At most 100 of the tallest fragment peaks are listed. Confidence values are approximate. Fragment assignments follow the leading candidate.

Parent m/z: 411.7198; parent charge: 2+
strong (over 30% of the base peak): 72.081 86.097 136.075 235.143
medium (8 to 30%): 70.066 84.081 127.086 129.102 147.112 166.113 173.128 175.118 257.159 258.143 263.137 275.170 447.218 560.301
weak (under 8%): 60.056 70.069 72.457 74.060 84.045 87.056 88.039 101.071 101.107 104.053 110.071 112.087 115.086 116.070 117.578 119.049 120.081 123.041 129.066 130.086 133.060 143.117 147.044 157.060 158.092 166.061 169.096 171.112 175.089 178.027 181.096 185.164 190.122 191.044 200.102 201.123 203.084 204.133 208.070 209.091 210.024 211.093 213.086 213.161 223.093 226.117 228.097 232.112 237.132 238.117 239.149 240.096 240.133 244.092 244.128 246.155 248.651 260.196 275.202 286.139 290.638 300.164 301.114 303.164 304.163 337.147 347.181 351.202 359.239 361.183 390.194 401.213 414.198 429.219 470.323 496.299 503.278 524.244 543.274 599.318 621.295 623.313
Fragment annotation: V immonium 72.081, Q-NH3 immonium 84.045, K-NH3 immonium 84.081, L/I immonium 86.097, D immonium 88.039, Q immonium 101.071, K immonium 101.107, y1-H2O+ 129.102, y1-NH3+ 130.086, Y immonium 136.075, LG-CO internal 143.117, y1+ 147.112, LG internal 171.112, VL-CO internal 185.164, VL internal 213.161, a2+ 235.143, DQ internal 244.092, y2-H2O+ 257.159, y2-NH3+ 258.143, b2+ 263.137, y2+ 275.170, LGD internal 286.139, GDQ internal 301.114, y3+ 390.194, LGDQ internal 414.198, y4+ 447.218, y5-NH3+ 543.274, y5+ 560.301
Proposed peptides: {"YVLGDQK": "98%"}
PTMs: none
Monoisotopic mass: 821.4283 Da
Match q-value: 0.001
Species: Nitrospira moscoviensis
Neutral mass: 821.425 Da

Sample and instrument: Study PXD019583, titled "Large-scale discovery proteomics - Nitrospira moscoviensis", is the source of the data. The material is from Nitrospira moscoviensis. Experimental condition: run type: fraction series; strain: M-1; genome: NZ_CP011801.1; material: cells; medium: NOB mineral salts medium with nitrite; setting: membrane bioreactor, steady state; extract: soluble protein fraction, high pH reversed-phase fractionated; fraction: high pH fraction 2. The proteins had been digested by trypsin. Spectra from Q Exactive.